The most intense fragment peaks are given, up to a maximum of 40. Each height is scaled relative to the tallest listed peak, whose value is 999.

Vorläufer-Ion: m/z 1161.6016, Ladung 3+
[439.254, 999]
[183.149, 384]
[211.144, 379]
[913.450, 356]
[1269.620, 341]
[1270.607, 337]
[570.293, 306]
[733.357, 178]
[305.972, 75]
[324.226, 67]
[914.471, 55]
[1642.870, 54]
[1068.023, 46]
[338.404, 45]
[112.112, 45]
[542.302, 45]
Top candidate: [+26.0157]-ALIDMYIEGIADLGEMILLLPVC[+57.0215]PPEEKDAK (40%)
Precursor neutral mass: 3481.783 Da
Fragment matches:
mz,ion
183.149,a2+
211.144,b2+
324.226,b3+
439.254,b4+
542.302,a5+
570.293,b5+
733.357,b6+
1269.620,y11+

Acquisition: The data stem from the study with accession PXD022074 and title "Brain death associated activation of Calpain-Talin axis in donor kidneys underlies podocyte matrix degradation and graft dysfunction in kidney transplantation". Derived from Homo sapiens. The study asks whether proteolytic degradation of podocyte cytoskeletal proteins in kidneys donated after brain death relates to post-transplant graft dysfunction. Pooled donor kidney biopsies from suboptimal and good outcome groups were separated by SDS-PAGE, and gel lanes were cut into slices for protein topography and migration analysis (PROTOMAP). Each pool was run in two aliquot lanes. Experimental condition: run type: fraction series; material: kidney cortex biopsy, pooled; fraction: gel slice 19. Protease for the digest: trypsin. Mass spectrometer: Q Exactive HF.